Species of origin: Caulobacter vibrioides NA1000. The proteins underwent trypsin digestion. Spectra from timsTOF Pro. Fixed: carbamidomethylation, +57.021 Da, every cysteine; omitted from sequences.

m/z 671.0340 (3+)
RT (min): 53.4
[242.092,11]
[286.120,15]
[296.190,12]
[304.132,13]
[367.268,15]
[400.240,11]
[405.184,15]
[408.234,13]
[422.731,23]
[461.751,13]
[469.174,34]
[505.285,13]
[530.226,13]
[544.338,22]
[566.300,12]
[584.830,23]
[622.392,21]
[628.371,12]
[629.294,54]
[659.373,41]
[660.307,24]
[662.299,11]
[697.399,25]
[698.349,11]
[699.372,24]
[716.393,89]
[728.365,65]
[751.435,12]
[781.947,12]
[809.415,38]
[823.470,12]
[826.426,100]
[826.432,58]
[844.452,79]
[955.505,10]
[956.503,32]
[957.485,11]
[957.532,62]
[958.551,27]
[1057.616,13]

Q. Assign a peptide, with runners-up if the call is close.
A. MTAEPVVVQVLQGDNAVLK
Chance of being right: 0.99
Also possible: n/a

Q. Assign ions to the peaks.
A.
544.338: y5
659.373: y6
716.393: y7
844.452: y8
422.731: y8(2+)
957.532: y9
304.132: b3
530.226: b5
629.294: b6
728.365: b7
955.505: b9
699.372: y7-17
826.432: y8-18
286.120: b3-18
809.415: b8-18
622.392: internal PVVVQV